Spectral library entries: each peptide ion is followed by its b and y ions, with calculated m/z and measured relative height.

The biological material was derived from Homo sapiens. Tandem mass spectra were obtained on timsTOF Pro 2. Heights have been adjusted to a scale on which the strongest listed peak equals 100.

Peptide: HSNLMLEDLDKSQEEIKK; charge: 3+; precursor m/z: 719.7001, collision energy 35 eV
495.285 = 67% [y8^2];
517.334 = 52% [y4];
583.266 = 50% [b5];
666.854 = 64% [y11^2];
861.468 = 100% [y7];
885.404 = 55% [b15^2];
940.419 = 40% [b8];
941.946 = 28% [b16^2];
1010.517 = 52% [y17^2];
1168.530 = 17% [b10]

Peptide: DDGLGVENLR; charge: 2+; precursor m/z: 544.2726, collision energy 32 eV
231.061 = 8% [b2];
288.083 = 21% [b3];
288.203 = 5% [y2];
401.167 = 10% [b4];
402.246 = 16% [y3];
458.188 = 6% [b5];
531.289 = 27% [y4];
557.257 = 4% [b6];
630.357 = 21% [y5];
686.299 = 5% [b7];
687.378 = 100% [y6];
800.342 = 4% [b8];
800.462 = 10% [y7];
857.484 = 15% [y8]

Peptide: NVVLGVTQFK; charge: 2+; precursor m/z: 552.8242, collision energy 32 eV
214.119 = 33% [b2];
294.181 = 33% [y2];
313.187 = 54% [b3];
422.240 = 43% [y3];
426.271 = 28% [b4];
483.293 = 38% [b5];
523.287 = 42% [y4];
622.356 = 48% [y5];
679.377 = 84% [y6];
683.409 = 21% [b7];
792.461 = 97% [y7];
891.530 = 100% [y8];
990.598 = 22% [y9]